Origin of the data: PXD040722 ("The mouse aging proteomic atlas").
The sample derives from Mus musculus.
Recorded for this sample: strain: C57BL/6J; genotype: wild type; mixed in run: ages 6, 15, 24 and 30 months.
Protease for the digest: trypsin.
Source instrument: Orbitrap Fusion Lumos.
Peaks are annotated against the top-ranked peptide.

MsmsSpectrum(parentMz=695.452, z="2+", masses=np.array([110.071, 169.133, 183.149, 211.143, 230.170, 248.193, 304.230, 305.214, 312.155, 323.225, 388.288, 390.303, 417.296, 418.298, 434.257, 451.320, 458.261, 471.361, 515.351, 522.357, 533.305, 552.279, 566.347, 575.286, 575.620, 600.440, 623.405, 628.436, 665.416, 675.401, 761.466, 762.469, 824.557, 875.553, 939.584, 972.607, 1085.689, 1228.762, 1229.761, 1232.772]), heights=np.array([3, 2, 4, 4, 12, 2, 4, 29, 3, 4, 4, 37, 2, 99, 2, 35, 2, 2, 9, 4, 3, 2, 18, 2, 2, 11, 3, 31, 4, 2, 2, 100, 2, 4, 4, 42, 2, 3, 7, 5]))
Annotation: 451.320 y1 +K[TMTpro], 566.347 y2 +D, 665.416 y3 +V, 762.469 y4 +P, 875.553 y5 +I, 972.607 y6 +P, 418.298 b1 +[TMTpro]-L, 515.351 b2 +P, 628.436 b3 +I, 824.557 b5 +PV, 939.584 b6 +D, 390.303 a1, 600.440 a3, 183.149 int. PI-CO, 211.143 int. PI, 312.155 int. PVD, 305.214 intact tag
Sequence: [TMTpro]-LPIPVDK[TMTpro], medium, 80% or [TMTpro]-LPLPVDK[TMTpro], very low, 10% or [TMTpro]-IPLPVDK[TMTpro], very low, 10%
Leucine and isoleucine cannot be told apart here.